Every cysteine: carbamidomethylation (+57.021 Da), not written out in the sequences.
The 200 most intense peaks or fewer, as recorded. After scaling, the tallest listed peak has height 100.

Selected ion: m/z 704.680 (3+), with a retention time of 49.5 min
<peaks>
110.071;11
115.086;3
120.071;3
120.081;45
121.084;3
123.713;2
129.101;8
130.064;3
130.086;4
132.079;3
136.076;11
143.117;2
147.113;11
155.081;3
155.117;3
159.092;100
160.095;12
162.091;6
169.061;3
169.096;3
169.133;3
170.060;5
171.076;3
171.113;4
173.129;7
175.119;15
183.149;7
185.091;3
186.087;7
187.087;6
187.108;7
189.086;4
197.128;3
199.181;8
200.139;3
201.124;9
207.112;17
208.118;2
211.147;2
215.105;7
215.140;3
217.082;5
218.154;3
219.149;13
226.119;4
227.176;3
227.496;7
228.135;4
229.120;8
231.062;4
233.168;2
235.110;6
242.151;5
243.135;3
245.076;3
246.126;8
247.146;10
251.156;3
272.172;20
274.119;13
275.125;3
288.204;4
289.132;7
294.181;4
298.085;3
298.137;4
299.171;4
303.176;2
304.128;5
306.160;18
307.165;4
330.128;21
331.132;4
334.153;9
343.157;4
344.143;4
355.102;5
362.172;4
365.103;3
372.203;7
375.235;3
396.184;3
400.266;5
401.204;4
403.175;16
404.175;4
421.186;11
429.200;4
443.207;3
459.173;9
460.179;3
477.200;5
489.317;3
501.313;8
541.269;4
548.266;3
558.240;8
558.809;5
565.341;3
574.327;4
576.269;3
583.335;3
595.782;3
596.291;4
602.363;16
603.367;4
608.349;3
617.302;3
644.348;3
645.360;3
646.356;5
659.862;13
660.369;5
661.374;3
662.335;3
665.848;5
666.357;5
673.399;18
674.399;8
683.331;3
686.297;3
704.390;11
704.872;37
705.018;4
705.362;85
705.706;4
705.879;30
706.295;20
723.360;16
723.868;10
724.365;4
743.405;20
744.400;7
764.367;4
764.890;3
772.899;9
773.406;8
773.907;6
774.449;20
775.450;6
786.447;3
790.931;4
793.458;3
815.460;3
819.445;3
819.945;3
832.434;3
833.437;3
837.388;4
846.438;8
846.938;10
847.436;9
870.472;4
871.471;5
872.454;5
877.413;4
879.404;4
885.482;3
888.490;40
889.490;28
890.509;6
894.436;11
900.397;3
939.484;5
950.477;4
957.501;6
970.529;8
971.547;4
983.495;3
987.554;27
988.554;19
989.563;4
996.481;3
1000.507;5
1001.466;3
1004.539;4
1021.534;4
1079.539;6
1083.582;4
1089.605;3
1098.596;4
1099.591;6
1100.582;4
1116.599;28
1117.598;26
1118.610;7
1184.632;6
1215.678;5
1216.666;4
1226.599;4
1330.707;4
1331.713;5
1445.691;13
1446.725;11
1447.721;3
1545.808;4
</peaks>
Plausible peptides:
- FSWFVDDVEVNTATTKPR	99%
Modifications: none
Monoisotopic mass: 2111.0324 Da
Explained intensity: 53%
Backbone bonds with an ion: 16 of 17
Protein match: Ig-like domain-containing protein (A0A3Q1M3L6)
Protein positions: 181-198
Order not shown by the fragments: F1-S2
Identified fragments:
* 120.081 = F immonium
* 121.084 = F immonium 13C
* 159.092 = W immonium
* 160.095 = W immonium 13C
* 175.119 = y1
* 187.108 = int VD-28
* 201.124 = int VE-28
* 207.112 = a2
* 208.118 = a2 13C
* 215.105 = int VD
* 219.149 = int FV-28
* 229.120 = int VE
* 231.062 = int DD
* 235.110 = b2
* 246.126 = int SW-28
* 247.146 = int FV
* 272.172 = y2
* 274.119 = int SW
* 275.125 = int SW 13C
* 306.160 = int WF-28
* 307.165 = int WF-28 13C
* 330.128 = int VDD
* 331.132 = int VDD 13C
* 334.153 = int WF
* 344.143 = int DVE
* 362.172 = int FVD
* 400.266 = y3
* 403.175 = b3-18
* 404.175 = b3-18 13C
* 421.186 = b3
* 429.200 = int VDDV
* 459.173 = int DDVE
* 460.179 = int DDVE 13C
* 477.200 = int FVDD
* 501.313 = y4
* 558.809 = y10^2
* 602.363 = y5
* 603.367 = y5 13C
* 608.349 = y11^2
* 665.848 = y12^2
* 673.399 = y6
* 674.399 = y6 13C
* 723.360 = y13^2
* 723.868 = y13^2 13C
* 724.365 = y13^2 13C2
* 772.899 = y14^2
* 773.406 = y14^2 13C
* 773.907 = y14^2 13C2
* 774.449 = y7
* 775.450 = y7 13C
* 846.438 = y15^2
* 846.938 = y15^2 13C
* 847.436 = y15^2 13C2
* 870.472 = y8-18
* 871.471 = y8-17
* 888.490 = y8
* 889.490 = y8 13C
* 939.484 = y16^2
* 970.529 = y9-17
* 987.554 = y9
* 988.554 = y9 13C
* 989.563 = y9 13C2
* 1098.596 = y10-18
* 1099.591 = y10-17
* 1116.599 = y10
* 1117.598 = y10 13C
* 1118.610 = y10 13C2
* 1215.678 = y11
* 1330.707 = y12
* 1331.713 = y12 13C

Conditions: Origin (species): Bos taurus. Sample conditions: strain: Holstein; material: rumen epithelium. Digestion enzyme: trypsin. Instrument = Q Exactive HF; fragmentation = HCD.